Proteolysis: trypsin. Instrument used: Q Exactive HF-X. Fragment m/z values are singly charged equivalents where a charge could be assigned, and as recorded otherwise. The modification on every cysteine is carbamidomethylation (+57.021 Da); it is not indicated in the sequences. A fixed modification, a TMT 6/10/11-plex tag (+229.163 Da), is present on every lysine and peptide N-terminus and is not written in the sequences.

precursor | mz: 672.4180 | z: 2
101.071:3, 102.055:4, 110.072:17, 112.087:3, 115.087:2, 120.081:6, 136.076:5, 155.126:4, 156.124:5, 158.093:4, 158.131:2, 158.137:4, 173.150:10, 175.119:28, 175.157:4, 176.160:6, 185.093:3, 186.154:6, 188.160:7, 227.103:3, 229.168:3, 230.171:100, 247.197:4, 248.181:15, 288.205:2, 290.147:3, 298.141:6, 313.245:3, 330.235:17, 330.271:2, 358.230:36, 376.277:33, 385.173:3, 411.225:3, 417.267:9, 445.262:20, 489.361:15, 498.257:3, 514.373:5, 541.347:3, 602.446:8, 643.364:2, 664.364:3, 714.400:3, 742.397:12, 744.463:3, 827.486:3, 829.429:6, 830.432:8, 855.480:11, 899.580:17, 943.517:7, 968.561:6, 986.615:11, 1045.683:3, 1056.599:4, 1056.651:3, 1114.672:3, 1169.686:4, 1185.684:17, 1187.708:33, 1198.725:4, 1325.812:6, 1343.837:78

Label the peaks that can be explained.
230.171 -> cleaved tag; 1343.837 -> p; 358.230 -> b1; 376.277 -> y1; 445.262 -> b2; 899.580 -> y6; 330.235 -> a1; 489.361 -> y2; 742.397 -> b5; 986.615 -> y7; 855.480 -> b6; 417.267 -> a2; 602.446 -> y3; 968.561 -> b7; 298.141 -> PEA internal; 102.055 -> immonium E; 411.225 -> PEAL internal; 714.400 -> a5; 101.071 -> immonium Q; 385.173 -> SPEA internal; 827.486 -> a6

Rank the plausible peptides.
QSPEALLK
P(correct): 0.95

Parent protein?
Ras GTPase-activating-like protein IQGAP3 (IQGAP3, Q86VI3), residues 307 to 314.

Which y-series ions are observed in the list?
y1, y2, y3, y6 and y7.

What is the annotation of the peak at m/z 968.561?
m/z 968.561, ion b7, the first 7 residues (QSPEALL), charge 1+.